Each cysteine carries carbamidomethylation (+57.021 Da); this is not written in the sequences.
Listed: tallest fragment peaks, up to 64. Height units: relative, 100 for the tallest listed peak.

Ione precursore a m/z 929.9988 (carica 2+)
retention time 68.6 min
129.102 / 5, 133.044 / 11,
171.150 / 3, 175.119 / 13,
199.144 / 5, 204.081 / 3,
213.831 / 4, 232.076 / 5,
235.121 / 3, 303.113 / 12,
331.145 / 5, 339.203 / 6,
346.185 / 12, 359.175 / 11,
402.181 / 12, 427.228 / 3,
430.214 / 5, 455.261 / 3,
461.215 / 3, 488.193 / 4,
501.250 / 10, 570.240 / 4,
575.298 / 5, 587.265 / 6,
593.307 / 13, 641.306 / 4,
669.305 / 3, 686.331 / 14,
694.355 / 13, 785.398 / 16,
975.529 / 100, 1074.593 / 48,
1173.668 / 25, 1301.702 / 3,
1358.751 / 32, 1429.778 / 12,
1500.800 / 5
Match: VVCAAGQVVPAITPSFSR, 0.99
Mods: only the fixed ones | Calculated monoisotopic mass: 1857.9771 Da | Error: +3.2 ppm | Matched intensity: 87% | Bond coverage: 11 of 17 | Observed mass: 1857.983 Da | Order not shown by the fragments: P10-I12, P14-S17
Ions assigned: 175.119: y1+ +R | 593.307: y5+ | 694.355: y6+ +T | 975.529: y9+ +PAI | 1074.593: y10+ +V | 1173.668: y11+ +V | 1301.702: y12+ +Q | 1358.751: y13+ +G | 1429.778: y14+ +A | 1500.800: y15+ +A | 199.144: b2+ +VV | 359.175: b3+ +C | 430.214: b4+ +A | 501.250: b5+ +A | 686.331: b7+ +GQ | 785.398: b8+ +V | 575.298: y5-H2O+ | 669.305: b7-NH3+ | 171.150: a2+ | 204.081: internal-CA-CO | 232.076: internal-CA | 303.113: internal-CAA | 331.145: internal-VCA | 402.181: internal-VCAA | 133.044: imm. C(cam)

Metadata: Source organism: Microbacterium sp. Sample details: strain: HG3. Protease used: trypsin. Instrument: Q Exactive HF.